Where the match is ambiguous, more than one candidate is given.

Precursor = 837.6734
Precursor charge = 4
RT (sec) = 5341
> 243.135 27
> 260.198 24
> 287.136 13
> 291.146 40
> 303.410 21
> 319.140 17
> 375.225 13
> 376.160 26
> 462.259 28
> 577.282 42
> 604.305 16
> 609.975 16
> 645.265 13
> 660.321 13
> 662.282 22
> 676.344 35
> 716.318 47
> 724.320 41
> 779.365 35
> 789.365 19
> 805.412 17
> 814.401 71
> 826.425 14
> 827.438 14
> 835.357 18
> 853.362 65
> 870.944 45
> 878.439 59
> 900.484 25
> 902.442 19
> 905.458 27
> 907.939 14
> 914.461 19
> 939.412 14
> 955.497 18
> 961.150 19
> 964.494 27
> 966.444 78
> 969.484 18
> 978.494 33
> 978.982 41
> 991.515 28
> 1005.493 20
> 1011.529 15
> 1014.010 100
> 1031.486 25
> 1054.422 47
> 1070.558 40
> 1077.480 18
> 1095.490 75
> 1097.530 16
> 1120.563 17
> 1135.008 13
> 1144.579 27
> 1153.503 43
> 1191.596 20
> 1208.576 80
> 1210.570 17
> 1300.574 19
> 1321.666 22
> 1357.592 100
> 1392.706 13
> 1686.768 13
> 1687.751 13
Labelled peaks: y2 +LK at 260.198, y3 +D at 375.225, y4 +S at 462.259, y5 +N(deam) at 577.282, y6 +M(ox) at 724.320, y7 +E at 853.362, y8 +L at 966.444, y9 +E at 1095.490, y10 +L at 1208.576, y11 +L at 1321.666, y12 +A at 1392.706, b15^2+ at 814.401, b16^2+ +I at 870.944, b17^2+ +S at 914.461, b17^3+ at 609.975, b18^2+ +Q at 978.494, b19^2+ +A at 1014.010, b19^3+ at 676.344, b20^2+ +L at 1070.558, y6-CH4SO at 660.321, y7-CH4SO at 789.365, y7-H2O at 835.357, y9-CH4SO at 1031.486, y9-H2O at 1077.480, y10-CH4SO at 1144.579, b15-H2O^2+ at 805.412, b17-H2O^2+ at 905.458, b18-H2O^2+ at 969.484, b19-NH3^2+ at 1005.493, int LE at 243.135, int SQA at 287.136
Call: IVKPNGEKPDEFESGISQALLELEM(ox)N(deam)SDLK (highly likely)
Calculated mass: 3346.6490 Da | Explained intensity: 56% | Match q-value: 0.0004 | Protein match: Small ribosomal subunit protein eS7 (RPS7, P62081) | Taxon: Homo sapiens | Residues the ladder does not order: I1-G15, L29-K30

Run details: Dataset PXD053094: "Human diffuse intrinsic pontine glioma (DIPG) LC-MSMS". Sampled organism(s): Homo sapiens. The study examines how H3.3K27M oncohistones drive CREB5/ID1 expression to sustain stem-like states in diffuse intrinsic pontine glioma cells, and how CREB5 cooperates with BRG1. Flag-tag immunoprecipitation coupled with mass spectrometry was used to identify interaction partners of a Flag-tagged bait, compared with an empty-vector control. Sample details: material: anti-Flag immunoprecipitate from whole-cell lysate; extract: Flag affinity pull-down, SDS-PAGE gel bands. Proteolysis was carried out with trypsin. MS2 spectra: HCD, acquired on Q Exactive HF.